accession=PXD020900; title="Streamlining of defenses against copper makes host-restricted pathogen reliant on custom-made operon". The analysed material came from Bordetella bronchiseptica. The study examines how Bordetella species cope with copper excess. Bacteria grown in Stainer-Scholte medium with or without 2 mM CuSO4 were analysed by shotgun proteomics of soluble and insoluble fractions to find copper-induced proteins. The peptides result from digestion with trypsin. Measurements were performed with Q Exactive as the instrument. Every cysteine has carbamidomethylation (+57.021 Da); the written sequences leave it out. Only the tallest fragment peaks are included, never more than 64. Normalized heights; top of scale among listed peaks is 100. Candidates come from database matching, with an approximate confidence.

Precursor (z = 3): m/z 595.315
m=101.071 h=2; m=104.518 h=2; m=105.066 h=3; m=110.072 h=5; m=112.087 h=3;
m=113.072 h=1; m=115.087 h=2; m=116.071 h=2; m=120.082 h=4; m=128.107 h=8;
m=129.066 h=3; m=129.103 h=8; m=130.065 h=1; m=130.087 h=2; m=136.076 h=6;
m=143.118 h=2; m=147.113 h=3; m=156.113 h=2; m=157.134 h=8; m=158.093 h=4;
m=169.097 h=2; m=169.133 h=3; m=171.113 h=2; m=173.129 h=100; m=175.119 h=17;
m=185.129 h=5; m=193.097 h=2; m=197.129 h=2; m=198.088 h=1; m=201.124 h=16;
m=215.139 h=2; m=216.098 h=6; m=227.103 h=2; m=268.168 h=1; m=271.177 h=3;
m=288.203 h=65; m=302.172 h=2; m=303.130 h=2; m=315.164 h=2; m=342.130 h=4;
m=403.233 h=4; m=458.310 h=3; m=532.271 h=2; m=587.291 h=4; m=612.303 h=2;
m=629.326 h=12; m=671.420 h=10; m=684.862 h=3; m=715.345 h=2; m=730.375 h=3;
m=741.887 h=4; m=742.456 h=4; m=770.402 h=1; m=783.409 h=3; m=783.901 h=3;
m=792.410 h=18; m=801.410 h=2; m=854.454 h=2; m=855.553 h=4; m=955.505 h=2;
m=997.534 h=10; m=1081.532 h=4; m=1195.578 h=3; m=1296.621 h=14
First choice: SITNSQRPVATPEDLR
Est. probability: 0.99
Mods: none
Chemical formula: C74H126N24O27
Share of listed intensity explained: 72%
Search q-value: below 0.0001
From protein: TRAP transporter solute receptor, DctP family (L490_3763, A0ABR4RJ22)
Peak assignments: 101.07: imm Q, 112.09: imm R-NH3, 143.12: internal-VA-CO, 158.09: y1-NH3, 169.13: internal-PV-CO, 171.11: internal-VA, 173.13: a2, 175.12: y1, 197.13: internal-PV, 198.09: internal-TN-H2O, 201.12: b2, 215.14: internal-IT, 216.10: internal-TN, 227.10: internal-PE, 268.17: internal-PVA, 271.18: y2-NH3, 288.20: y2, 302.17: b3, 303.13: internal-TNS, 315.16: y5^2, 342.13: internal-PED, 403.23: y3, 532.27: y4, 612.30: y5-NH3, 629.33: y5, 684.86: y12^2, 730.38: y6, 741.89: y13^2, 783.41: y7-H2O, 783.90: y14-NH3^2, 792.41: y14^2, 801.41: y7, 997.53: y9